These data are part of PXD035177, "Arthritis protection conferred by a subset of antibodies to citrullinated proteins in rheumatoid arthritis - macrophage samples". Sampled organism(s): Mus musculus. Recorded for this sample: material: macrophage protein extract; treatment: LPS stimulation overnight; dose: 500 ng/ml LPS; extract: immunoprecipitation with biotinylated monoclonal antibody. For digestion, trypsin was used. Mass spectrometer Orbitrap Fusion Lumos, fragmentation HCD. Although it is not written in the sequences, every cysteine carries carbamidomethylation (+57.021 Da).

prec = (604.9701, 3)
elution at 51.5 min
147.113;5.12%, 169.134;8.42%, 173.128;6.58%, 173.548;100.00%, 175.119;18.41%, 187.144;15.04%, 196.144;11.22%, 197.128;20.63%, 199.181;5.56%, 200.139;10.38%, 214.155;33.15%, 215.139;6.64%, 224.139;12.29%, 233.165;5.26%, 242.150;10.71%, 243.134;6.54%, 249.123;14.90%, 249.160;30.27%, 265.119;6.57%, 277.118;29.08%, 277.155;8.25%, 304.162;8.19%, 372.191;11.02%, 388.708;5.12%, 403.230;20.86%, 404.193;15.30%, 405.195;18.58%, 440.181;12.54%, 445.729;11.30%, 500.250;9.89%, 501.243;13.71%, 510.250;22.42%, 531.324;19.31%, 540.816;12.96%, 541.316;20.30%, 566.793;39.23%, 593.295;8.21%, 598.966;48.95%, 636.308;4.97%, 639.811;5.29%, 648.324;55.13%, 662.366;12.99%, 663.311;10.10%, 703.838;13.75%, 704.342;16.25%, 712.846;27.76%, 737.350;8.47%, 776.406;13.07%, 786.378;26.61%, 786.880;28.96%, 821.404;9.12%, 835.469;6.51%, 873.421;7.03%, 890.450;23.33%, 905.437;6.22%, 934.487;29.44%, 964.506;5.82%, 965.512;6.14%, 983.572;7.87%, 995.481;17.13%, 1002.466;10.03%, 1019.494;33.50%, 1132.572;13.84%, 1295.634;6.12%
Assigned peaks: 175.12 -> y1 | 304.16 -> y2 | 403.23 -> y3 | 531.32 -> y4 | 662.37 -> y5 | 776.41 -> y6 | 388.71 -> y6++ | 890.45 -> y7 | 445.73 -> y7++ | 1019.49 -> y8 | 510.25 -> y8++ | 1132.57 -> y9 | 566.79 -> y9++ | 1295.63 -> y10 | 648.32 -> y10++ | 712.85 -> y11++ | 786.38 -> y12++ | 242.15 -> b2 | 873.42 -> y7-NH3 | 1002.47 -> y8-NH3 | 639.81 -> y10-NH3++ | 703.84 -> y11-H2O++ | 224.14 -> b2-H2O | 372.19 -> b3-NH3 | 500.25 -> b4-H2O | 663.31 -> b5-H2O | 905.44 -> b7-H2O | 214.16 -> a2 | 598.97 -> p-H2O+++ | 215.14 -> int(LE-CO) | 243.13 -> int(LE) | 249.12 -> int(FE-CO) | 249.16 -> int(YL-CO) | 277.12 -> int(FE) | 277.16 -> int(YL) | 440.18 -> int(FEY) | 704.34 -> y11-H2O++ iso1 | 786.88 -> y12++ iso1
Suggested sequence: QLFEYLENNMKVER
Match probability: 0.99
Mods: none | Mass error: +0.5 ppm | Taxon: Mus musculus | Observed mass: 1811.888 Da | Order not fixed by the main ion series: Q1-L2